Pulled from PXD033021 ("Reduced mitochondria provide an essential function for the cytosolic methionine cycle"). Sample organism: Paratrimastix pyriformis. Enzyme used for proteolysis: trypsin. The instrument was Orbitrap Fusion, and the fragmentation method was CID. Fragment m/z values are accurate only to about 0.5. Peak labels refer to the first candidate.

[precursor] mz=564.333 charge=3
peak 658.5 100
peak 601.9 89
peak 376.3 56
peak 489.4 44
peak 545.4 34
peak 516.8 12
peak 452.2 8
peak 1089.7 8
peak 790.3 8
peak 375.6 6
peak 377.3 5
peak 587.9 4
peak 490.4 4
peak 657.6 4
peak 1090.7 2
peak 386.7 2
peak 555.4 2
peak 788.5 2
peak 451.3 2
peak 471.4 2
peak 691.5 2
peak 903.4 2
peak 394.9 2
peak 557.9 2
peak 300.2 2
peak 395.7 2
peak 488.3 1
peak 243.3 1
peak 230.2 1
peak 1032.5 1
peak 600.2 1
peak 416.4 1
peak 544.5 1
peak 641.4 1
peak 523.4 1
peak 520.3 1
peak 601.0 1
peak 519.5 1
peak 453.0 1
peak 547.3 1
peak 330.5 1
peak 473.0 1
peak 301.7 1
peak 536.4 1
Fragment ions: y1 +K[TMT6plex] (376.3); y2 +L (489.4); y5 +EGI (788.5); y6^2 +I (451.3); b4 (691.5); b5 +V (790.3); b6^2 +I (452.2); b7^2 +E (516.8); b8 +G (1089.7); b8^2 (545.4); b9^2 +I (601.9); b10^2 +L (658.5); y2-H2O (471.4); y1 iso1 (377.3); y2 iso1 (490.4); b8 iso1 (1090.7)
Sequence: [TMT6plex]-EC[Carbamidomethyl]ATVIEGILK[TMT6plex] - 99%
Mods: a TMT 6/10/11-plex tag on the N-terminus, carbamidomethylation on C2 and a TMT 6/10/11-plex tag on K11
Monoisotopic mass: 1689.9741 Da
Intensity explained: 88%
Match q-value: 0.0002
Protein: Microtubule-associated protein 1A (PAPYR_5500, A0ABQ8UN32)
Observed mass: 1689.977 Da
Stretches of unproven order: E1-T4